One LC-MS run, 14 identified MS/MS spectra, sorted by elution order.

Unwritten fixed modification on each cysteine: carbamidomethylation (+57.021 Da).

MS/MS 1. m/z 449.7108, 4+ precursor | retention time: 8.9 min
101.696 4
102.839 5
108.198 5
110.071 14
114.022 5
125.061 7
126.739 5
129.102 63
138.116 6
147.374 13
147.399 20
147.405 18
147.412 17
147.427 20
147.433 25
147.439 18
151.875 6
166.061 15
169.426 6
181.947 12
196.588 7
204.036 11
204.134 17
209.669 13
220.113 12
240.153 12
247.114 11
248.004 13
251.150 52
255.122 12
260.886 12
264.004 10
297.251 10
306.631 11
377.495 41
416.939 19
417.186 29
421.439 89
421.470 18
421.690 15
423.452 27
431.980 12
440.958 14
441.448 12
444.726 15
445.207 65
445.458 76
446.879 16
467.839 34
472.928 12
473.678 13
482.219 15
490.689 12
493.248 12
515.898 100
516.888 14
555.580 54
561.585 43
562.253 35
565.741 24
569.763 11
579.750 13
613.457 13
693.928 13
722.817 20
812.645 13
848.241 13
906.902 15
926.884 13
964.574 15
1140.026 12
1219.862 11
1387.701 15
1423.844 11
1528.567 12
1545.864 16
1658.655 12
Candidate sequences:
* IHTGEKPHKCDECGK 90%
Observed mass: 1794.814 Da
Residues whose order the peaks leave open: G4-K6, P7-C13, G14-K15
Identified fragments:
imm. H: 110.071
y1-H2O: 129.102
y2: 204.134
b2: 251.150
y9^3+: 377.495
y14^4+: 421.439
y14^4+ iso1: 421.690
p-H2O^4+: 445.207
p-NH3^4+: 445.458
y12^3+: 482.219
y13^3+: 515.898
y14^3+: 561.585
y9^2+: 565.741
y12^2+: 722.817

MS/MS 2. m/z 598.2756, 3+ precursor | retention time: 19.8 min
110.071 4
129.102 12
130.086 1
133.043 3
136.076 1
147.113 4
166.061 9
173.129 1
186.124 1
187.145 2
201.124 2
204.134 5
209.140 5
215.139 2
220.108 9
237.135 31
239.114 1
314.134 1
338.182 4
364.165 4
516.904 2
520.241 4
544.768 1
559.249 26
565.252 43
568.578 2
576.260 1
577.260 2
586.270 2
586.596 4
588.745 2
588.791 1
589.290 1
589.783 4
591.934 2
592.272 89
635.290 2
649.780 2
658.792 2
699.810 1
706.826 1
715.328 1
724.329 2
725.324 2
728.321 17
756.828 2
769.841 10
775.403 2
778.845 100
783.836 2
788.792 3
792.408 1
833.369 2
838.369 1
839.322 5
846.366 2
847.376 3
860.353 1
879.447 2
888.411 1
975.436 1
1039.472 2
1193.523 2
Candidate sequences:
* VHTGERPYECSLCGK 99%
Observed mass: 1791.805 Da
Residues whose order the peaks leave open: R6-S11
Identified fragments:
imm. H: 110.071
y1-H2O: 129.102
y1-NH3: 130.086
imm. C(cam): 133.043
imm. Y: 136.076
y1: 147.113
SL-CO internal: 173.129
y2-H2O: 186.124
SL internal: 201.124
y2: 204.134
a2: 209.140
b2: 237.135
HT internal: 239.114
b3: 338.182
y3: 364.165
y14^3+: 565.252
p-H2O^3+: 592.272
y10^2+: 635.290
b11-H2O^2+: 649.780
b11^2+: 658.792
y11^2+: 699.810
b12^2+: 715.328
y12^2+: 728.321
y13-H2O^2+: 769.841
y13^2+: 778.845
y14-H2O^2+: 838.369
y14^2+: 847.376

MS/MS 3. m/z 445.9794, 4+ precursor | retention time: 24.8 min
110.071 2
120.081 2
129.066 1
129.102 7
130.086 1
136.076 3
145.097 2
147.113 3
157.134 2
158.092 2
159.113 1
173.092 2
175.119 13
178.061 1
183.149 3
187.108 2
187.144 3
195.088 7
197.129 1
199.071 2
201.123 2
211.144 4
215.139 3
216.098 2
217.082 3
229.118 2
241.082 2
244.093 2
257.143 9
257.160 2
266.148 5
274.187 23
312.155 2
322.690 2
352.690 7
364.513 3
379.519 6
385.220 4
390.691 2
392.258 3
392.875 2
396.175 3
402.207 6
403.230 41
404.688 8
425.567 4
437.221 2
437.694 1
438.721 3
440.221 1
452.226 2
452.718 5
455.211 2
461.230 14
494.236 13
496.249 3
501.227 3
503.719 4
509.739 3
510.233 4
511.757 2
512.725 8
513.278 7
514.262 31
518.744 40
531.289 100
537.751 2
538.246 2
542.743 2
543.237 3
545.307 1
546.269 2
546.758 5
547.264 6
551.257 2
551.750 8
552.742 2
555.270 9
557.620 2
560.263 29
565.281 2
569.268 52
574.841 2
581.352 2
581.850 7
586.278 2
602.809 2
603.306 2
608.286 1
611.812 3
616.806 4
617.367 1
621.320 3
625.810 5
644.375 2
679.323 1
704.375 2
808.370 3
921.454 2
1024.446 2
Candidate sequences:
* GHKNQNEIDTLQEVR 99%
Observed mass: 1779.888 Da
Residues whose order the peaks leave open: G1-H2, K3-N4
Identified fragments:
imm. H: 110.071
y1-NH3: 158.092
y1: 175.119
TL-CO internal: 187.144
b2: 195.088
TL-H2O internal: 197.129
DT-H2O internal: 199.071
ID-CO internal: 201.123
TL internal: 215.139
NE-CO internal: 216.098
DT internal: 217.082
ID internal: 229.118
NE internal: 244.093
y4-H2O^2+: 257.143
y2-NH3: 257.160
y4^2+: 266.148
y2: 274.187
y5^2+: 322.690
y3-H2O: 385.220
b7-NH3^2+: 396.175
y3: 403.230
b7^2+: 404.688
b4: 437.221
b8-H2O^2+: 452.226
b8-NH3^2+: 452.718
b8^2+: 461.230
b9-H2O^2+: 509.739
b9-NH3^2+: 510.233
y4-H2O: 513.278
y4-NH3: 514.262
b9^2+: 518.744
y4: 531.289
b10-H2O^2+: 560.263
b5: 565.281
b10^2+: 569.268
b11-H2O^2+: 616.806
b11^2+: 625.810
y5: 644.375
b6: 679.323
b7: 808.370
b8: 921.454

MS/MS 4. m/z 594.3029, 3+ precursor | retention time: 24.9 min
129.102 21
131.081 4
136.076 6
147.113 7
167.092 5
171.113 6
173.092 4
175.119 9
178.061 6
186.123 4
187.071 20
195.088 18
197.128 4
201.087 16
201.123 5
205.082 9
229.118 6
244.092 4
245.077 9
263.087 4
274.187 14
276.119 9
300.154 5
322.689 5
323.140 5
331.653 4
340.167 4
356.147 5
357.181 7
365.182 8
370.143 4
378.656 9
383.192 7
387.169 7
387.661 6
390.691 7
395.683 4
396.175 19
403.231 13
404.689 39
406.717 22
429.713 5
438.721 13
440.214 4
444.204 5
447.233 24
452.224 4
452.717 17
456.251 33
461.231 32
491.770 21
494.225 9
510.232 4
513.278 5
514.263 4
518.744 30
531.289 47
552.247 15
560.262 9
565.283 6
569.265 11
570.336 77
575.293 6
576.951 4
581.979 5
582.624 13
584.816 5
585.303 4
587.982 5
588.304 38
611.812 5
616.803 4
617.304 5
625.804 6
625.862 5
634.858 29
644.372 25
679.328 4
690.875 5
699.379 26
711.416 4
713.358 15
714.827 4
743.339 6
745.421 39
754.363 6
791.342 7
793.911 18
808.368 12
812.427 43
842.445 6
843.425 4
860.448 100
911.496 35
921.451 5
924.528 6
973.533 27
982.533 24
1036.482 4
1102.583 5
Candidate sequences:
* GHKNQNEIDTLQEVR 99%
Observed mass: 1779.887 Da
Residues whose order the peaks leave open: K3-Q5
Identified fragments:
a2: 167.092
y1: 175.119
b2: 195.088
ID-CO internal: 201.123
ID internal: 229.118
NE internal: 244.092
y2: 274.187
y5^2+: 322.689
b6-NH3^2+: 331.653
b6^2+: 340.167
b7-H2O^2+: 395.683
b7-NH3^2+: 396.175
y3: 403.231
b7^2+: 404.689
b8-H2O^2+: 452.224
b8-NH3^2+: 452.717
b8^2+: 461.231
b9-NH3^2+: 510.232
y4-H2O: 513.278
y4-NH3: 514.263
b9^2+: 518.744
y4: 531.289
b10-H2O^2+: 560.262
b5: 565.283
b10^2+: 569.265
y14^3+: 575.293
p-H2O^3+: 588.304
b11-H2O^2+: 616.803
b11-H2O^2+ iso1: 617.304
b11^2+: 625.804
y5: 644.372
b6: 679.328
y6: 745.421
b13^2+: 754.363
b7-NH3: 791.342
y13^2+: 793.911
b7: 808.368
y7-NH3: 843.425
y7: 860.448
b8: 921.451
y8: 973.533
b9: 1036.482
y9: 1102.583

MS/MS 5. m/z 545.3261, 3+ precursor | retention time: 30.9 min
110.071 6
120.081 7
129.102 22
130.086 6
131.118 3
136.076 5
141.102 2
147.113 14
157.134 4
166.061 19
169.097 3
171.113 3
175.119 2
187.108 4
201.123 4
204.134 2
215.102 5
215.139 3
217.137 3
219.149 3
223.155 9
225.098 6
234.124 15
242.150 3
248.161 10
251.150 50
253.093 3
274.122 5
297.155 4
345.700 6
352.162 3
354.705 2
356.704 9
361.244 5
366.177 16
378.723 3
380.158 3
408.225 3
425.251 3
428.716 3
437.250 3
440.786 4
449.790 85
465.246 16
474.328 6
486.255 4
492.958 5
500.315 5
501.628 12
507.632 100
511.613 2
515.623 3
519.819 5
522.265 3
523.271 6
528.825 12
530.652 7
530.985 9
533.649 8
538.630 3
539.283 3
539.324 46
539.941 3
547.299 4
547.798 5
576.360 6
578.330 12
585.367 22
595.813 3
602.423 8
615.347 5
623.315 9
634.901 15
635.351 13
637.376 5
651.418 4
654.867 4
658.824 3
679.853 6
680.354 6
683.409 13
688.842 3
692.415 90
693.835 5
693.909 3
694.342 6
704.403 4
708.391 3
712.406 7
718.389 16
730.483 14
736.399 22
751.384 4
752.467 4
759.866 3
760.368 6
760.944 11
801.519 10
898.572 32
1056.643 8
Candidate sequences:
* IHDVIGTPAQKILTK 99%
Observed mass: 1632.956 Da
Residues whose order the peaks leave open: none
Identified fragments:
imm. H: 110.071
y1-H2O: 129.102
y1-NH3: 130.086
PA-CO internal: 141.102
y1: 147.113
PA internal: 169.097
IG internal: 171.113
DV-CO internal: 187.108
DV internal: 215.102
LT internal: 215.139
a2: 223.155
HD-CO internal: 225.098
y2: 248.161
b2: 251.150
HD internal: 253.093
PAQ internal: 297.155
HDV internal: 352.162
y3: 361.244
b3: 366.177
b8-H2O^2+: 408.225
PAQK internal: 425.251
a4: 437.250
y8-H2O^2+: 440.786
y8^2+: 449.790
b4: 465.246
y4: 474.328
y9^2+: 500.315
y14^3+: 507.632
y10-H2O^2+: 519.819
y10^2+: 528.825
p-H2O^3+: 539.324
y11-H2O^2+: 576.360
b5: 578.330
y11^2+: 585.367
y5: 602.423
y12^2+: 634.901
b6: 635.351
PAQKIL internal: 651.418
y13-H2O^2+: 683.409
y13^2+: 692.415
b13^2+: 693.909
b7-H2O: 718.389
y6: 730.483
b7: 736.399
y14^2+: 760.944
y7: 801.519
y8: 898.572
y10: 1056.643

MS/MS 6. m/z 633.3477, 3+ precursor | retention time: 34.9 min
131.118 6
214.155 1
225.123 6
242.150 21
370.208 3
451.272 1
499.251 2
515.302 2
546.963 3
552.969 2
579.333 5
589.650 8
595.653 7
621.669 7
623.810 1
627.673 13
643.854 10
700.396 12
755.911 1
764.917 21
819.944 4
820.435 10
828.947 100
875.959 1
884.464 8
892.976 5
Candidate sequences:
* LQQELEQQRCLLLAR 99%
Observed mass: 1897.021 Da
Residues whose order the peaks leave open: R9-R15
Identified fragments:
a2: 214.155
b2-NH3: 225.123
b2: 242.150
b3: 370.208
y7^2+: 451.272
b4: 499.251
y8^2+: 515.302
y13^3+: 552.969
y9^2+: 579.333
y14^3+: 595.653
p-NH3^3+: 627.673
y10^2+: 643.854
y11^2+: 700.396
y12-H2O^2+: 755.911
y12^2+: 764.917
y13-H2O^2+: 819.944
y13-NH3^2+: 820.435
y13^2+: 828.947
y14-NH3^2+: 884.464
y14^2+: 892.976

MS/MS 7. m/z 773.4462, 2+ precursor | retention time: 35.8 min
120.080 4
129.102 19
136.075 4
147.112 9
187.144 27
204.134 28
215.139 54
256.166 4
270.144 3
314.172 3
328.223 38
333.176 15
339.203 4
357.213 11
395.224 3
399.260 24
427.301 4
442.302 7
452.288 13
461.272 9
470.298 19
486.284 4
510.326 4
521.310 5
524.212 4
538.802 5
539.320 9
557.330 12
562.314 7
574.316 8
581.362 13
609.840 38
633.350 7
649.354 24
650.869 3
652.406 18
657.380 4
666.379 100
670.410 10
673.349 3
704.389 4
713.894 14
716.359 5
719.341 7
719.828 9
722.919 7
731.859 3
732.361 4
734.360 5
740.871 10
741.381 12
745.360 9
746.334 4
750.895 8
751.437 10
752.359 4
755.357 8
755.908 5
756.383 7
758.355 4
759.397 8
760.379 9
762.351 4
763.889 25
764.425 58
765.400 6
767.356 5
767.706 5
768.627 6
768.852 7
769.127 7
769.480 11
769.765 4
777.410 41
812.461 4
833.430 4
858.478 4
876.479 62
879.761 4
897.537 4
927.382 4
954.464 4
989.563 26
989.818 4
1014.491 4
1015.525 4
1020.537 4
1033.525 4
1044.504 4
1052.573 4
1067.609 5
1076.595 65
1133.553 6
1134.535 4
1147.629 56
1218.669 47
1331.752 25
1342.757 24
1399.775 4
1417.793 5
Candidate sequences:
* TLLAASLVQSTKEGK 99%
Observed mass: 1544.878 Da
Residues whose order the peaks leave open: none
Identified fragments:
y1-H2O: 129.102
y1: 147.112
a2: 187.144
y2: 204.134
b2: 215.139
LAA internal: 256.166
b3: 328.223
y3: 333.176
b4: 399.260
a5: 442.302
b5-H2O: 452.288
y4: 461.272
b5: 470.298
y9-H2O^2+: 486.284
y10^2+: 538.802
b6-H2O: 539.320
b6: 557.330
y5: 562.314
y11^2+: 574.316
y12^2+: 609.840
y6: 649.354
b7-H2O: 652.406
y13-H2O^2+: 657.380
y13^2+: 666.379
b7: 670.410
y14^2+: 722.919
y7-H2O: 759.397
y7-NH3: 760.379
b8: 769.480
y7: 777.410
y8: 876.479
b9: 897.537
y9: 989.563
b11-H2O: 1067.609
y10: 1076.595
y11: 1147.629
y12: 1218.669
y13: 1331.752
b13: 1342.757
b14: 1399.775

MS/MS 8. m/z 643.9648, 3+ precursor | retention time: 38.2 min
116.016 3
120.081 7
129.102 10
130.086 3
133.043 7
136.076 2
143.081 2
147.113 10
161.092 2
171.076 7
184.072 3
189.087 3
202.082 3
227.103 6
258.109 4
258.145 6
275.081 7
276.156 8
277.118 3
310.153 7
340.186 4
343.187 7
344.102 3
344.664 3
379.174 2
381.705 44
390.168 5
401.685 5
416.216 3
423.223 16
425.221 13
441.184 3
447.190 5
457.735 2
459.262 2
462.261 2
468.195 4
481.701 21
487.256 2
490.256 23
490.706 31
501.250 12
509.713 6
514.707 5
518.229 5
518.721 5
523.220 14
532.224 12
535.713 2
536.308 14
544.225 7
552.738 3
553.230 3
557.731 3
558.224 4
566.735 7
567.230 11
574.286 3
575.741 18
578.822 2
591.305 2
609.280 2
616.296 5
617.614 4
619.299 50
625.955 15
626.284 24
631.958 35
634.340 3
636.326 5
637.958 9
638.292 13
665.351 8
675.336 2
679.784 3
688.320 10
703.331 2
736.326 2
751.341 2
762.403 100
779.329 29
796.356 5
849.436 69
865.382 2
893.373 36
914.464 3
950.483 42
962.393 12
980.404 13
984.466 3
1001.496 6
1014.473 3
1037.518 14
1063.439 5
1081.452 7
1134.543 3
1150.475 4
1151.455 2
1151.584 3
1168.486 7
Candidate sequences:
* RWFECNSTSPELFEK 99%
Observed mass: 1928.873 Da
Residues whose order the peaks leave open: R1-W2
Identified fragments:
imm. F: 120.081
y1-H2O: 129.102
y1-NH3: 130.086
imm. C(cam): 133.043
y1: 147.113
ST-CO internal: 161.092
ST-H2O internal: 171.076
NS-H2O internal: 184.072
ST internal: 189.087
NS internal: 202.082
PE internal: 227.103
y2-H2O: 258.145
CN internal: 275.081
y2: 276.156
FE internal: 277.118
b4^2+: 310.153
PEL internal: 340.186
b2: 343.187
y6^2+: 381.705
b5^2+: 390.168
y7-H2O^2+: 416.216
y3: 423.223
y7^2+: 425.221
b6^2+: 447.190
a3: 462.261
b7-H2O^2+: 481.701
PELF internal: 487.256
b3: 490.256
b7^2+: 490.706
b8-H2O^2+: 532.224
y4: 536.308
b9-H2O^2+: 575.741
a4: 591.305
PELFE internal: 616.296
b4: 619.299
p-H2O^3+: 637.958
p-NH3^3+: 638.292
y5: 665.351
y6: 762.403
b5: 779.329
y7: 849.436
a6: 865.382
b6: 893.373
y8: 950.483
b7-H2O: 962.393
b7: 980.404
y9: 1037.518
b8-H2O: 1063.439
b8: 1081.452
b9-H2O: 1150.475
b9-NH3: 1151.455
b9: 1168.486

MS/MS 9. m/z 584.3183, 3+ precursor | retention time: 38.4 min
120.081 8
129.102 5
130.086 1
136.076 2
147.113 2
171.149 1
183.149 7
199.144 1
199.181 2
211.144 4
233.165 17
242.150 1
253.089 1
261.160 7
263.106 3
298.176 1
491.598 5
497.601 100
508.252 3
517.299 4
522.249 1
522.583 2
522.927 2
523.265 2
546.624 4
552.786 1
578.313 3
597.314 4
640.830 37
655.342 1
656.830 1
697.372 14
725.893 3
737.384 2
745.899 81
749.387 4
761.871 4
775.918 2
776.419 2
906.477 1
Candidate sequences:
* LFPLSCPPLRNSPPR 90%
Observed mass: 1749.933 Da
Residues whose order the peaks leave open: P7-R15
Identified fragments:
imm. F: 120.081
PL-CO internal: 183.149
PL internal: 211.144
a2: 233.165
b2: 261.160
PLS internal: 298.176
y13^3+: 497.601
y9^2+: 517.299
y14^3+: 546.624
p-H2O^3+: 578.313
y10^2+: 597.314
y11^2+: 640.830
y12^2+: 697.372
y13-NH3^2+: 737.384
y13^2+: 745.899

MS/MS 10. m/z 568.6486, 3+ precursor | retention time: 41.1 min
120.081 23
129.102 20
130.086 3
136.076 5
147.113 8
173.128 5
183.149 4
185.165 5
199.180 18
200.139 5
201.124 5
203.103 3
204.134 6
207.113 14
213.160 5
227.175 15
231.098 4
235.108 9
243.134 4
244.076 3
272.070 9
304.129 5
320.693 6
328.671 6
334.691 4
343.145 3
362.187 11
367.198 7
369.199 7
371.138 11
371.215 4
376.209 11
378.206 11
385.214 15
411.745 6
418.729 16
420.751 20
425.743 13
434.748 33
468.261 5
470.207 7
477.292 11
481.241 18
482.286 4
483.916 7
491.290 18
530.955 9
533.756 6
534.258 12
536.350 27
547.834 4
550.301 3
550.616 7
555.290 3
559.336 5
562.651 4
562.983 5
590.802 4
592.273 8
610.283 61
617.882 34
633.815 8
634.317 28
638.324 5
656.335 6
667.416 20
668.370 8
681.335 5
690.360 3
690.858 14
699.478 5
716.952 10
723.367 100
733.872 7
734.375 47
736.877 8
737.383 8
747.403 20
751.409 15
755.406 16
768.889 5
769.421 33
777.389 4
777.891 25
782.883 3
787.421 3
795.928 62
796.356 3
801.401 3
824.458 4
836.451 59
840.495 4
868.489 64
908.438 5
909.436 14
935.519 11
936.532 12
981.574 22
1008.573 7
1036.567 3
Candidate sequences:
* LPSRDVTVLLENYGK 99%
Observed mass: 1702.924 Da
Residues whose order the peaks leave open: S3-V6
Identified fragments:
y1-H2O: 129.102
y1-NH3: 130.086
imm. Y: 136.076
y1: 147.113
VT-CO internal: 173.128
a2: 183.149
VL-CO internal: 185.165
LL-CO internal: 199.180
VT internal: 201.124
y2: 204.134
VL internal: 213.160
LL internal: 227.175
LE internal: 243.134
b6^2+: 334.691
y6^2+: 362.187
y3: 367.198
b7-H2O^2+: 376.209
b7^2+: 385.214
y7^2+: 418.729
b8-H2O^2+: 425.743
b8^2+: 434.748
y8^2+: 468.261
y4: 481.241
b9-H2O^2+: 482.286
b9^2+: 491.290
y14^3+: 530.955
b10^2+: 547.834
PSRDV internal: 555.290
p-H2O^3+: 562.651
p-H2O^3+ iso1: 562.983
y5-H2O: 592.273
y5: 610.283
PSRDVT internal: 656.335
b6: 668.370
y6: 723.367
y13^2+: 747.403
b7-H2O: 751.409
b7: 769.421
y14-NH3^2+: 787.421
y14^2+: 795.928
y7: 836.451
a8: 840.495
b8: 868.489
y8: 935.519
b9: 981.574
y9: 1036.567

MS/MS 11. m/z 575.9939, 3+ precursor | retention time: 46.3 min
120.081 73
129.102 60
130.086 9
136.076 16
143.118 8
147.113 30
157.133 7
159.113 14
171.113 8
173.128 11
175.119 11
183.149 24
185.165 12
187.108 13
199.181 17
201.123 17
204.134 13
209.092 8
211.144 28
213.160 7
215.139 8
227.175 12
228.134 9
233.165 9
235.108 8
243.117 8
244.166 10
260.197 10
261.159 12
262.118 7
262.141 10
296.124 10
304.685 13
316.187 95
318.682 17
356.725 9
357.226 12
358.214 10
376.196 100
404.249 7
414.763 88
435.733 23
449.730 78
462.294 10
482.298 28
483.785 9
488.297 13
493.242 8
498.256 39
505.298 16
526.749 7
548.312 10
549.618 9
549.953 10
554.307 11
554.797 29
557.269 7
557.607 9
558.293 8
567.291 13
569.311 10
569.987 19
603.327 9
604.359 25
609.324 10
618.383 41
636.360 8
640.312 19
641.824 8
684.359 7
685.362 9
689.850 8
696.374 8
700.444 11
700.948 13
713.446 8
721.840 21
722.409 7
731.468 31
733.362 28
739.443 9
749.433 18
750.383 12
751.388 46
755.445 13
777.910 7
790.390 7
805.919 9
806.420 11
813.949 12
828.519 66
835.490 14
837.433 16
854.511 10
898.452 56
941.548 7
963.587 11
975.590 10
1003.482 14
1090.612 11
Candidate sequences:
* HRQTIDFPLLTSLGK 99%
Observed mass: 1724.960 Da
Residues whose order the peaks leave open: H1-T4
Identified fragments:
imm. F: 120.081
y1-H2O: 129.102
y1-NH3: 130.086
LG-CO internal: 143.118
y1: 147.113
y3^2+: 159.113
LG internal: 171.113
SL-CO internal: 173.128
PL-CO internal: 183.149
y2-NH3: 187.108
LL-CO internal: 199.181
SL internal: 201.123
y2: 204.134
PL internal: 211.144
TI internal: 215.139
LL internal: 227.175
b4^2+: 262.141
b5^2+: 318.682
FPL internal: 358.214
b6^2+: 376.196
y4: 404.249
y8^2+: 414.763
b7^2+: 449.730
y9^2+: 488.297
b8^2+: 498.256
y5: 505.298
b9^2+: 554.797
p-H2O^3+: 569.987
y6: 618.383
b5: 636.360
b12-H2O^2+: 696.374
y7: 731.468
b6: 751.388
y8: 828.519
b7: 898.452
y9: 975.590
y10: 1090.612

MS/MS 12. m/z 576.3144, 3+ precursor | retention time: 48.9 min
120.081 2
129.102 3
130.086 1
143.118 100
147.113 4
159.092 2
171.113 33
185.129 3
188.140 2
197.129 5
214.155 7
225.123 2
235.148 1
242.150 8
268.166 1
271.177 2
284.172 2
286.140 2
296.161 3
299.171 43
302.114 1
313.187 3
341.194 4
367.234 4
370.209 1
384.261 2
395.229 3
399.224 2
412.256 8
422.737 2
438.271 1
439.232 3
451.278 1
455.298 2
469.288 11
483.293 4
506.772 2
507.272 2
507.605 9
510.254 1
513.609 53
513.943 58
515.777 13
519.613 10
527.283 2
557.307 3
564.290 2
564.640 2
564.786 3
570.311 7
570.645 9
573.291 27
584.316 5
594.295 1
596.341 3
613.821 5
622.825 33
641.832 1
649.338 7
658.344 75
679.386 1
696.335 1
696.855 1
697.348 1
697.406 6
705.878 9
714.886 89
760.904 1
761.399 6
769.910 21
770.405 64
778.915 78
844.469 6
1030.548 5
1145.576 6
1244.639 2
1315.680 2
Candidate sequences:
* GIQLAVDWFLDKGHK 99%
Observed mass: 1725.921 Da
Residues whose order the peaks leave open: none
Identified fragments:
imm. F: 120.081
y1-H2O: 129.102
y1-NH3: 130.086
a2: 143.118
y1: 147.113
imm. W: 159.092
b2: 171.113
LA internal: 185.129
IQ-CO internal: 214.155
y4^2+: 235.148
IQ internal: 242.150
a3: 271.177
y2: 284.172
AVD internal: 286.140
b3: 299.171
DW internal: 302.114
QLA internal: 313.187
y3: 341.194
a4: 384.261
b4-NH3: 395.229
LAVD internal: 399.224
b4: 412.256
y7^2+: 422.737
y4-H2O: 451.278
a5: 455.298
y4: 469.288
b5: 483.293
y8-H2O^2+: 506.772
y8-H2O^2+ iso1: 507.272
y8^2+: 515.777
y13^3+: 519.613
y14^3+: 557.307
y9-H2O^2+: 564.290
p-H2O^3+: 570.311
p-NH3^3+: 570.645
y9^2+: 573.291
y5: 584.316
y10-H2O^2+: 613.821
y10^2+: 622.825
y11-H2O^2+: 649.338
y11^2+: 658.344
y6: 697.406
y12-H2O^2+: 705.878
y12^2+: 714.886
y13-H2O^2+: 769.910
y13-NH3^2+: 770.405
y13^2+: 778.915
y7: 844.469
y9: 1145.576
y10: 1244.639
y11: 1315.680

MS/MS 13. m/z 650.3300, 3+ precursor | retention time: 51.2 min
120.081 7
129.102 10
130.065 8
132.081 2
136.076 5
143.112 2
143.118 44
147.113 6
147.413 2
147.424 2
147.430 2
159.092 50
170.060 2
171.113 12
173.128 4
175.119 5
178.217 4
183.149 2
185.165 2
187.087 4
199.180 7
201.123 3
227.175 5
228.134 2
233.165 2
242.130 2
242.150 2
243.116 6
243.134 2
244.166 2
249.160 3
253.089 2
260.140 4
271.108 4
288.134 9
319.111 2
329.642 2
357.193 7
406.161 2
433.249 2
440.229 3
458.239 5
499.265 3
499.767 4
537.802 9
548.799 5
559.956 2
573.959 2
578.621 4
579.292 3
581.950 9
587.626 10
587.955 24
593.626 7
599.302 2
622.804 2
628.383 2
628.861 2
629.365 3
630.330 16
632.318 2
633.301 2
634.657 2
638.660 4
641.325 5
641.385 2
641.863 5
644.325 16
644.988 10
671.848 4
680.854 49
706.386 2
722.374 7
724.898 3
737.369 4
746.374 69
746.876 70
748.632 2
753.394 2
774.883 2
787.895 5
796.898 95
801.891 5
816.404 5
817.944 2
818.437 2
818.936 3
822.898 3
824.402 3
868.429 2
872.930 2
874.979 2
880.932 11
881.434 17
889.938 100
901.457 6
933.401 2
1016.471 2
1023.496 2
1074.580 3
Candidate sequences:
* GIWTMTYVFYRENLR 99%
Observed mass: 1947.968 Da
Residues whose order the peaks leave open: G1-I2, F9-L14
Identified fragments:
imm. F: 120.081
imm. Y: 136.076
a2: 143.118
imm. W: 159.092
b2: 171.113
y1: 175.119
NL internal: 228.134
WT-CO internal: 260.140
WT internal: 288.134
b3: 357.193
b4-H2O: 440.229
b4: 458.239
y7^2+: 499.265
y7^2+ iso1: 499.767
y8^2+: 548.799
y13^3+: 593.626
y9^2+: 630.330
p-H2O^3+: 644.325
y10-H2O^2+: 671.848
y10^2+: 680.854
y11-H2O^2+: 737.369
y11^2+: 746.374
y11^2+ iso1: 746.876
y12-H2O^2+: 787.895
y12^2+: 796.898
y13-H2O^2+: 880.932
y13-H2O^2+ iso1: 881.434
y13^2+: 889.938

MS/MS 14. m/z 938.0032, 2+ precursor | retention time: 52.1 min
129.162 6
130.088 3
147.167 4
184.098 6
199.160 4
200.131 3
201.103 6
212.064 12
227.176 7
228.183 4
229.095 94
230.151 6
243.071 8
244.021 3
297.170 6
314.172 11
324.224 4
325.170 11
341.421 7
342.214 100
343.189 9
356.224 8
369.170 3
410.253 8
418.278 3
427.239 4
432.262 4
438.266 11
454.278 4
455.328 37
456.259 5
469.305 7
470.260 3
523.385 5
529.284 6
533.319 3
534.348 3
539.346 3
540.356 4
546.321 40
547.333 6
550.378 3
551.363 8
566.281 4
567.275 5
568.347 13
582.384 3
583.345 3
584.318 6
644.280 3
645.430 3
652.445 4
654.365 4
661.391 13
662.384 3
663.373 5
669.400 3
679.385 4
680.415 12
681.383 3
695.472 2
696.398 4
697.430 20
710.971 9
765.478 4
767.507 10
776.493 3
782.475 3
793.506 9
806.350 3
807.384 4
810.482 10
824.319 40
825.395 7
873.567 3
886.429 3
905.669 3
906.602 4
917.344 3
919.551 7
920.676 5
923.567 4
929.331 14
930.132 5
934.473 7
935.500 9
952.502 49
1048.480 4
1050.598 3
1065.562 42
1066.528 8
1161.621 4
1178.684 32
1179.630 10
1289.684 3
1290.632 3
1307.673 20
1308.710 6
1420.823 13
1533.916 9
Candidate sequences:
* NNILLELIQYDNREK 90%
Observed mass: 1873.992 Da
Residues whose order the peaks leave open: E6-L7, Q9-N12, R13-K15
Identified fragments:
y1-NH3: 130.088
a2: 201.103
b2: 229.095
y3: 432.262
y4-NH3: 529.284
a5: 540.356
b5: 568.347
b6-H2O: 679.385
b7: 810.482
b8: 923.567
y10: 1307.673

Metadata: Sample details: run type: standard. Fragmentation was carried out by HCD. Material: synthetic peptides.